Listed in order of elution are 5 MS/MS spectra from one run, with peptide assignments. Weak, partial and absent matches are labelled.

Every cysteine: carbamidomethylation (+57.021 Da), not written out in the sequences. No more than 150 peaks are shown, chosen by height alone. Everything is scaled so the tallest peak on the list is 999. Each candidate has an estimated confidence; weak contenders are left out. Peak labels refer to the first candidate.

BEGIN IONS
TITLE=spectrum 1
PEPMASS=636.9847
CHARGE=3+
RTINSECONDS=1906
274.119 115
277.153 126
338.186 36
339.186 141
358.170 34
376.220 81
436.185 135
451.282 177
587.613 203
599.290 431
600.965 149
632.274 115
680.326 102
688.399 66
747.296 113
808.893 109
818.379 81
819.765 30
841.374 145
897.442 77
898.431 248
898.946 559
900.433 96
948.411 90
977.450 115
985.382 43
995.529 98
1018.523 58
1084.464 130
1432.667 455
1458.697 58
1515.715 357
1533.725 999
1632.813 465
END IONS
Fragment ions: 338.186 -> y2 +YR; 1432.667 -> y12; 1533.725 -> y13 +T; 1632.813 -> y14 +V; 898.431 -> y15++ +Y; 599.290 -> y15+++; 277.153 -> b2 +IY; 376.220 -> b3 +V; 680.326 -> b12++; 1458.697 -> b13 +V; 900.433 -> y7-NH3; 1515.715 -> y13-H2O; 358.170 -> int(NDK)
Rank 1: IYVTGNDKTN[Deamidated]DHVIYR (15%); or IYVTGN[Deamidated]DKTNDHVIYR (15%); or other (70%)
Localization is not certain.

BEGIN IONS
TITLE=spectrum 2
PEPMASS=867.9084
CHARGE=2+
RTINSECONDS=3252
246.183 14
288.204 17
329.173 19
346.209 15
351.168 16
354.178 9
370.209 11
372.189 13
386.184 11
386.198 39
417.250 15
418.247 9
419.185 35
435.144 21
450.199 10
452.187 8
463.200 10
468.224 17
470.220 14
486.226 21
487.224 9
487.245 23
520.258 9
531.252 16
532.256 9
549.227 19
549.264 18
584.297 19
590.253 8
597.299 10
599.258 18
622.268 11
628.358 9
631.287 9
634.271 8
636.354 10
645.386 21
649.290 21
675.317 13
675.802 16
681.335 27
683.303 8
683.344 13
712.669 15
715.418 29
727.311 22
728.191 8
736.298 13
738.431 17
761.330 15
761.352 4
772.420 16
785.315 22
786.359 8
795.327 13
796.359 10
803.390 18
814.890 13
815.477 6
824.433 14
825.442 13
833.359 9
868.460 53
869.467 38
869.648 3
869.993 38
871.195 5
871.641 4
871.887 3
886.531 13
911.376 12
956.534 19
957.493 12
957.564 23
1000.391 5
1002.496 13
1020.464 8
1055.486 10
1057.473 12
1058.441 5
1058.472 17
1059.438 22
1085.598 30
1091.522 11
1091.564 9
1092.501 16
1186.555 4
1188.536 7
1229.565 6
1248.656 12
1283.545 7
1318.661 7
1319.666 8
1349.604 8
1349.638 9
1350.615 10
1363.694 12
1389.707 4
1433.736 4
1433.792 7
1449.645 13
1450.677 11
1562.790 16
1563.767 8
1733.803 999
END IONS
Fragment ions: 288.204 -> y2 +LR; 1057.473 -> y8; 1449.645 -> y11 +TYK; 386.198 -> b4; 549.264 -> b5 +Y; 824.433 -> b7 +KF; 1283.545 -> b11; 531.252 -> b5-H2O; 1733.803 -> precursor; 532.256 -> b5-H2O 13C; 825.442 -> b7 13C; 1058.472 -> y8 13C
Rank 1: GNITYKFDDNDYLR at M+1 (15%); or GNITYKFDDN[Deamidated]DYLR (10%); or other (75%)
Deamidation and a 13C precursor both add about 1 Da.

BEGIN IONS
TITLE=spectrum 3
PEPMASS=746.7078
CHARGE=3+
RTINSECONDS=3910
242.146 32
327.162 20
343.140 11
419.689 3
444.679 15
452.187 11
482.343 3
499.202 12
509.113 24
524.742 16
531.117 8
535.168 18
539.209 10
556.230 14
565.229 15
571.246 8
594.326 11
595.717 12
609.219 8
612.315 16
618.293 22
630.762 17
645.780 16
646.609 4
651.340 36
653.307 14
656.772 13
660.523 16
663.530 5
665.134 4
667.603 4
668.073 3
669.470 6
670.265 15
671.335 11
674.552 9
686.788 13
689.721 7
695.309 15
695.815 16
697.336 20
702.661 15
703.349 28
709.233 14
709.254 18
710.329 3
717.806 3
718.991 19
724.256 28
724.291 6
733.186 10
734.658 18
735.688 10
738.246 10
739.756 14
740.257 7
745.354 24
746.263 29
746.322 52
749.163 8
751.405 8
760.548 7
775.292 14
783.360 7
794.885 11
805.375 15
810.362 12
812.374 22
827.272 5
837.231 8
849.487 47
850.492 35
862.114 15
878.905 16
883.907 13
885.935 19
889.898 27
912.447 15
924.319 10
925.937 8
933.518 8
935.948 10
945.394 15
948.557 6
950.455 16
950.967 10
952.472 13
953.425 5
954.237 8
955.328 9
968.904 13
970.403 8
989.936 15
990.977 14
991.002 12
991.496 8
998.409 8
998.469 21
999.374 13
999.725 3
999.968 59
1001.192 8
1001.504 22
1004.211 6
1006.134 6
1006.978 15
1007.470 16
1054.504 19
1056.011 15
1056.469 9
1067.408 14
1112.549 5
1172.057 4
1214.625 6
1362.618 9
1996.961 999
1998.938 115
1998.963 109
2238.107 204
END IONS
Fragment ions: 594.326 -> y5; 651.340 -> y6 +G; 849.487 -> y8 +VV; 948.557 -> y9 +V; 1214.625 -> y11 +E[Cation:Ca]V; 885.935 -> y16++; 950.455 -> y17++ +E; 1996.961 -> y18 +P; 242.146 -> b2 +LQ; 1054.504 -> y19-NH3++; 2238.107 -> precursor; 850.492 -> y8 13C
Rank 1: LQPESQNLNEVVVVGYGVQK, carrying a calcium ion in place of two protons (+37.947 Da) at an undetermined site (40%); or other (60%)

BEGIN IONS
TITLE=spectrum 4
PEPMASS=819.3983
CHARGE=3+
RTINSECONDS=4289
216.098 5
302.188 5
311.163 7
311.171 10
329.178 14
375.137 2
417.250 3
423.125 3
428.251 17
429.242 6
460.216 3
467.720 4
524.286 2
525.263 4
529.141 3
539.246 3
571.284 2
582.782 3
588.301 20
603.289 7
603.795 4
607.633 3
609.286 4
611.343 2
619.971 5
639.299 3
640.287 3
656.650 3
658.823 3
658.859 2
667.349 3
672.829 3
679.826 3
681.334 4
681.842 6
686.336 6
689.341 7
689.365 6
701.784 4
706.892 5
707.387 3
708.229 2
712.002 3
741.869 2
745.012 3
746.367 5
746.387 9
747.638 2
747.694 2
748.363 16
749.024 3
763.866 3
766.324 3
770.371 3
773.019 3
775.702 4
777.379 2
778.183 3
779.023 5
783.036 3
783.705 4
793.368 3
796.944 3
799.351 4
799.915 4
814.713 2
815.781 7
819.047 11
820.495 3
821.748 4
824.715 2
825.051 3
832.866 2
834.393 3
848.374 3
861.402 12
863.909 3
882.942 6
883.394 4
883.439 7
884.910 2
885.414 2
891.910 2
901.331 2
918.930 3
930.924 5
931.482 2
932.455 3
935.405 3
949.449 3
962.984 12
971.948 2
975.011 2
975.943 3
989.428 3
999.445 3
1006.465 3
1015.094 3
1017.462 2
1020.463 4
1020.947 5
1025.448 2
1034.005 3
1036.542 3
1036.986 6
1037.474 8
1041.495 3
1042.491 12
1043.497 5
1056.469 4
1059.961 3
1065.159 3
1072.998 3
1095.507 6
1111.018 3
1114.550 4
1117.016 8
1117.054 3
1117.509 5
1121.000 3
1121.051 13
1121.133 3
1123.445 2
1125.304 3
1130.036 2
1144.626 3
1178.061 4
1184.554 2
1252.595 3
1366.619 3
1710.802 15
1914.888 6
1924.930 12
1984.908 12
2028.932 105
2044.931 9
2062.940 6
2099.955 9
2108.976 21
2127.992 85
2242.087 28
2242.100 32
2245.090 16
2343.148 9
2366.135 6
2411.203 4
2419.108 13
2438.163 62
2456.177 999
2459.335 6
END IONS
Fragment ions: 588.301 -> y5; 689.365 -> y6 +T; 746.387 -> y7 +G; 861.402 -> y8 +D; 932.455 -> y9 +A; 1095.507 -> y10 +Y; 766.324 -> y14++; 1914.888 -> y19; 2028.932 -> y20 +N; 2127.992 -> y21 +V; 1121.051 -> y22++ +L; 747.694 -> y22+++; 216.098 -> b2 +NT; 329.178 -> b3 +L; 428.251 -> b4 +V; 1710.802 -> b17; 571.284 -> y5-NH3; 539.246 -> y10-H2O++; 863.909 -> y16-NH3++; 891.910 -> y17-H2O++; 949.449 -> y19-NH3++; 1006.465 -> y20-NH3++; 311.171 -> b3-H2O; 524.286 -> b5-H2O; 525.263 -> b5-NH3; 639.299 -> b7-NH3; 2062.940 -> b21-NH3; 2456.177 -> precursor
Rank 1: NTLVNGGGVILEGVYADGTPNTTR with a calcium ion in place of two protons (+37.947 Da) (unlocalised) (40%); or other (60%)

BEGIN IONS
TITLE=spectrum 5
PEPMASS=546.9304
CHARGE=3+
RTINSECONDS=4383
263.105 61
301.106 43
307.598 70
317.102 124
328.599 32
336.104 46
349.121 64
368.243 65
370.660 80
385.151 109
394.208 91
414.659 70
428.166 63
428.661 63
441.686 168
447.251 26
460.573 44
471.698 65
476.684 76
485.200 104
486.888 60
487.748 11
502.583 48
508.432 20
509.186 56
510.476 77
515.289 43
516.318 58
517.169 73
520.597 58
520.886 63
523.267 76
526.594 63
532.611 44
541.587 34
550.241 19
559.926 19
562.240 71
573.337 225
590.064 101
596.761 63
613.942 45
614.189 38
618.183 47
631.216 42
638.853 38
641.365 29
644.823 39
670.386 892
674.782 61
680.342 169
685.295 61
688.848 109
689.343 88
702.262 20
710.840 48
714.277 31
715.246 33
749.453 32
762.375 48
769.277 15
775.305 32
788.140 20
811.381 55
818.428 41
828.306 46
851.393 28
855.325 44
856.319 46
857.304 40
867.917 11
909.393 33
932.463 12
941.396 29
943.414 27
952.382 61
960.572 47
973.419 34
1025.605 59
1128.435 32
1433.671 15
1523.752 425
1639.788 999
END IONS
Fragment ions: none made
Rank 1: none found

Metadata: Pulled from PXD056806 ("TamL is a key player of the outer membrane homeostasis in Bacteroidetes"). Organism(s): Flavobacterium johnsoniae. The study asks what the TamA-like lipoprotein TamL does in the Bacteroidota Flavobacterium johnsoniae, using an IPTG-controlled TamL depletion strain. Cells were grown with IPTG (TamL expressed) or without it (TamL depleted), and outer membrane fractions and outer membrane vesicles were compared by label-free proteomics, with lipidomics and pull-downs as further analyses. Sample details: medium: CYE medium. The proteins had been digested by trypsin. Instrument: timsTOF Pro.